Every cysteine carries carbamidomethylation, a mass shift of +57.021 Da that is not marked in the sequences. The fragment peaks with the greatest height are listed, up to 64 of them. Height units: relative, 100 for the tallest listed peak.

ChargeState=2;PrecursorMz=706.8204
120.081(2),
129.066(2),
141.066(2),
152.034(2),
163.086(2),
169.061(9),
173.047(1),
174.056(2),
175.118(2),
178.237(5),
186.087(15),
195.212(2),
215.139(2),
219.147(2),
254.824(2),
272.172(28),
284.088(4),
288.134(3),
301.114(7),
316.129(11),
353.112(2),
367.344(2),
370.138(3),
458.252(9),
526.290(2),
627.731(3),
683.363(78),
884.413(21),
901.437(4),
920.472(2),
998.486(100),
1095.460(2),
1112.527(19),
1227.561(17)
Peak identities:
ion	m/z
y1	175.118
y2	272.172
y3	458.252
y5	683.363
y6	901.437
y7	998.486
y8	1112.527
y9	1227.561
b2	186.087
b3	301.114
y6-NH3	884.413
b2-NH3	169.061
b3-NH3	284.088
int(PW(+31.99)-CO)	288.134
int(PW(+31.99))	316.129
Suggested sequence: GQDNPW(+31.99)PQWPR
Certainty: 0.90
Chemical formula: C63H85N19O19
Calculated monoisotopic mass: 1411.6269 Da
Mass error: -0.5 ppm
Share of listed intensity explained: 89%
Cleavages seen: 8 of 10
Precursor neutral mass: 1411.626 Da
Residues the ladder does not order: G1-Q2, P7-Q8

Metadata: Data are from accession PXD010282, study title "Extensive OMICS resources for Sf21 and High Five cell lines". Organisms in this study: Spodoptera frugiperda and Trichoplusia ni. Conditions of this sample: strain: High Five; material: cells; extract: tryptic peptides, high pH reversed-phase prefractionated; method: MaxQuant Andromeda peak list, HCD FTMS. Digest: trypsin. Charge deconvolution was applied to those fragments whose charge was readable.